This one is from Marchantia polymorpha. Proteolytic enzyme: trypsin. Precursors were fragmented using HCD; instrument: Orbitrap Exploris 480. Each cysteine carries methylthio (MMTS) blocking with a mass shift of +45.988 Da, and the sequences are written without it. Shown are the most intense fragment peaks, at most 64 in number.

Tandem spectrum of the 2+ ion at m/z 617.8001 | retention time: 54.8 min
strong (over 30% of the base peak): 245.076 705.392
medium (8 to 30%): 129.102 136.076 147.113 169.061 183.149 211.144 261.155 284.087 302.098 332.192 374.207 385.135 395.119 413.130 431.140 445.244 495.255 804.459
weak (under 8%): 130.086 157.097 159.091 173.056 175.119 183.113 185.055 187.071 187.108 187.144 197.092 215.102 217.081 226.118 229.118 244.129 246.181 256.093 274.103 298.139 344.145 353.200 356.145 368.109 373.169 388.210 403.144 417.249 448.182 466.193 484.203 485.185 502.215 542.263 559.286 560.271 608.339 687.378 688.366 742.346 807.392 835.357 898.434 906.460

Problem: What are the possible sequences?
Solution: EGDEVPLYANK [secure, 99%]

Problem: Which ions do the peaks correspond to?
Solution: 129.102 y1-H2O, 130.086 y1-NH3, 136.076 immonium Y, 147.113 y1, 169.061 b2-H2O, 173.056 int. GD, 183.149 int. PL-CO, 187.071 b2, 211.144 int. PL, 217.081 int. DE-CO, 229.118 int. EV, 244.129 y2-NH3, 245.076 int. DE, 261.155 y2, 274.103 a3, 284.087 b3-H2O, 302.098 b3, 332.192 y3, 344.145 int. DEV, 353.200 y6²⁺, 374.207 int. PLY, 403.144 a4, 413.130 b4-H2O, 431.140 b4, 445.244 int. PLYA, 495.255 y4, 559.286 int. PLYAN, 608.339 y5, 688.366 y6-NH3, 705.392 y6, 804.459 y7

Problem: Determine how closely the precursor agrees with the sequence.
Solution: -1.7 ppm, based on a calculated m/z of 617.8011.

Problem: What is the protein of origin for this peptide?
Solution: Transmembrane 9 superfamily member (AXG93_4343s1660, A0A176VWY3), residues 36 to 46.

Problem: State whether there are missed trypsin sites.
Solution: None present.

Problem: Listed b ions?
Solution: b2, b3 and b4.